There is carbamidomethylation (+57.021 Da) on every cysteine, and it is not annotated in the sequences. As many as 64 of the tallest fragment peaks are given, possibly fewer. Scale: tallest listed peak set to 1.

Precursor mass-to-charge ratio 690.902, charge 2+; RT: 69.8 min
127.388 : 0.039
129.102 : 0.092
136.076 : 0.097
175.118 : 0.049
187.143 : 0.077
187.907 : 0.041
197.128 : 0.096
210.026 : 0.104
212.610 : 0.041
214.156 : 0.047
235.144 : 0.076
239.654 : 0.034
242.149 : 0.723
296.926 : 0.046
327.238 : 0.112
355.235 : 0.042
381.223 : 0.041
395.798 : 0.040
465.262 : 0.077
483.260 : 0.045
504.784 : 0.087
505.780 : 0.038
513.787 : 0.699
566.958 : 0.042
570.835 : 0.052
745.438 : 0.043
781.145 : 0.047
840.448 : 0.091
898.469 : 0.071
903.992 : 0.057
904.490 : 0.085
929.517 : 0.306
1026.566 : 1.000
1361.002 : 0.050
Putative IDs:
1) AGLLPPSLRQNSK (90%)
Share of listed intensity explained: 70%
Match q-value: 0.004
Neutral mass: 1379.789 Da
Residues the ladder does not order: A1-L3, P6-S7, L8-K13
Fragment assignments:
ion	m/z
y9	1026.566
b3	242.149
y9^2	513.787
y8	929.517
a4	327.238
y1-H2O	129.102
y9-H2O^2	504.784
y8^2	465.262
a3	214.156
y6	745.438
b4	355.235

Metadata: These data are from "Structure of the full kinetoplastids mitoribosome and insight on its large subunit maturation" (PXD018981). Species listed for the study: Leishmania tarentolae and Trypanosoma cruzi cruzi. Proteins were subjected to digestion with trypsin. Acquired on Q Exactive.